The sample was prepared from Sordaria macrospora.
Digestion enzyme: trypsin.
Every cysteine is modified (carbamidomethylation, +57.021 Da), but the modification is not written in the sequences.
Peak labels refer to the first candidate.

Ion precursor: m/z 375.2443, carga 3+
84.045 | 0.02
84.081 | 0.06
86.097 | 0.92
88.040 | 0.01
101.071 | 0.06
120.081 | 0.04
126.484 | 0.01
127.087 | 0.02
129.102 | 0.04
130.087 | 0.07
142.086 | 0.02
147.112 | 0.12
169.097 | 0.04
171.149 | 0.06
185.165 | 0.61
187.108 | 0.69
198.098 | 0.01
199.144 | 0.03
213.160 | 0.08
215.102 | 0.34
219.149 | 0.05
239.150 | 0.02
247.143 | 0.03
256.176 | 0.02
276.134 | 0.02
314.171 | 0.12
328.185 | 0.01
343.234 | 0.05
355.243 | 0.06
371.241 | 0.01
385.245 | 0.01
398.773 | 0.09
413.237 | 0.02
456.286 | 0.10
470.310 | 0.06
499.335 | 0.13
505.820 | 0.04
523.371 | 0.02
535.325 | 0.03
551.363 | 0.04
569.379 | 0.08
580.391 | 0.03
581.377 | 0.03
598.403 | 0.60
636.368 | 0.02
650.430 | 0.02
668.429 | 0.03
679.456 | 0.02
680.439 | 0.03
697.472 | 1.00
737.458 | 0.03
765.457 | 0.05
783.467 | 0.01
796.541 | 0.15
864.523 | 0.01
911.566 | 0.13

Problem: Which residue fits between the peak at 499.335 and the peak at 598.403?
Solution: With a residue mass of 99.068, valine (V) matches the gap of 99.068.

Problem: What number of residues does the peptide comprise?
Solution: 10 residues long.

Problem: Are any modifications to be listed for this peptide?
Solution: None to report.

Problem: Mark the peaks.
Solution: 84.081 is K-NH3 immonium, 86.097 is L/I immonium, 88.040 is D immonium, 129.102 is y1-H2O, 130.087 is y1-NH3, 147.112 is y1, 171.149 is internal VV-CO, 185.165 is a2, 187.108 is internal VD-CO, 199.144 is internal VV, 213.160 is b2, 215.102 is internal VD, 256.176 is internal VR, 314.171 is internal VDV, 328.185 is b3, 343.234 is y3, 355.243 is internal VVR, 398.773 is y7^2, 413.237 is internal VDVV, 456.286 is y8^2, 499.335 is y4, 505.820 is y9^2, 581.377 is y5-NH3, 598.403 is y5, 680.439 is y6-NH3, 697.472 is y6, 796.541 is y7, 911.566 is y8

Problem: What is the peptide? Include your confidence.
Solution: LVDVVVRPVK, secure, 99%